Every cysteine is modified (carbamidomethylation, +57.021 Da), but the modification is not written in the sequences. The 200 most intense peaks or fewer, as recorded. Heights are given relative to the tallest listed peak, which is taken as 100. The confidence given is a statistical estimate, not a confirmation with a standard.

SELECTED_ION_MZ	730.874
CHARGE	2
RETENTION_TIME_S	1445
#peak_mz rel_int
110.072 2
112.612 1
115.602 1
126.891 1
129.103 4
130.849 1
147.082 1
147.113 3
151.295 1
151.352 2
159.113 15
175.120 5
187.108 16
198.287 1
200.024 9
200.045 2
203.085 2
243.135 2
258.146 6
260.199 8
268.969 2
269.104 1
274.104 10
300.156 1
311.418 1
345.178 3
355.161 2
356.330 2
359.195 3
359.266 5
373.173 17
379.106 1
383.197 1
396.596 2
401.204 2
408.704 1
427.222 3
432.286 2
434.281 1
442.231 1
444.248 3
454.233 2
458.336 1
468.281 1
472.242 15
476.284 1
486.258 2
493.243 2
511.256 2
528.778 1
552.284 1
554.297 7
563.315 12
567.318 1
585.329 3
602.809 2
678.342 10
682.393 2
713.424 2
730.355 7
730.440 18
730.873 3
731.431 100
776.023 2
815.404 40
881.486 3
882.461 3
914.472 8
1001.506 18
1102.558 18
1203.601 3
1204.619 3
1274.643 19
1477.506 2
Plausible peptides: {"SVATTSVHDSSTLR": "99%"}
Theoretical neutral mass: 1459.7267 Da
Matched intensity: 39%
Bond coverage: 10 of 13
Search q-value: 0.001
Protein: 4-alpha-glucanotransferase (FUT82_07830, A0A0B7GU09)
Protein positions: 537-550
Ions assigned:
175.120	y1
476.284	y4
563.315	y5
678.342	y6
815.404	y7
914.472	y8
1001.506	y9
1102.558	y10
1203.601	y11
1274.643	y12
187.108	b2
258.146	b3
359.195	b4
442.231	b5-H2O
383.197	b8-H2O(2+)
159.113	a2
730.873	prec(2+)
110.072	immonium H

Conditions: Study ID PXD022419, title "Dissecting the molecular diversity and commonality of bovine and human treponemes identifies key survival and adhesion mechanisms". Digest: trypsin. The instrument was Q Exactive.